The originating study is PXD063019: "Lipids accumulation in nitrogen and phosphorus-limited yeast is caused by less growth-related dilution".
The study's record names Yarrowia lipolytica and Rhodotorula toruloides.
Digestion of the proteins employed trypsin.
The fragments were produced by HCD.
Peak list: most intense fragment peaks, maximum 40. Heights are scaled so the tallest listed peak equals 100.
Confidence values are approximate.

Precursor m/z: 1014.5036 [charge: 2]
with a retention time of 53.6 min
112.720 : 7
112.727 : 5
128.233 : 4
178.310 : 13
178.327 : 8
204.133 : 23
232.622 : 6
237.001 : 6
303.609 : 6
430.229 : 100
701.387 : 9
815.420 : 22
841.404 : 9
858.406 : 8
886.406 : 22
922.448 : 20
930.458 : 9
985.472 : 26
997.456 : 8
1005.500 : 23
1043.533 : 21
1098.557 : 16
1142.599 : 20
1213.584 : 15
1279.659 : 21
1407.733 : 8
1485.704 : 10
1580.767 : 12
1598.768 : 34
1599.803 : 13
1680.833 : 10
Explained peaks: 204.13 y2; 430.23 y4; 701.39 y7; 815.42 y8; 930.46 y9; 1043.53 y10; 1142.60 y11; 1279.66 y12; 1407.73 y13; 1680.83 y16; 922.45 y17^2+; 886.41 b8; 985.47 b9; 1098.56 b10; 1213.58 b11; 1485.70 b14; 1598.77 b15; 1580.77 b15-H2O; 858.41 a8; 1005.50 prec-H2O^2+
Putative IDs: {"LAYSDAQHVIDNGTLPEGK": 0.99}
Modified residues: none; Chemical formula: C88H138N24O31; Calculated monoisotopic mass: 2026.9960 Da; Precursor mass error: -1.6 ppm; Cleavages seen: 12 of 18; Residues whose order the peaks leave open: L1-A2, S4-A6, G13-T14, P16-E17, G18-K19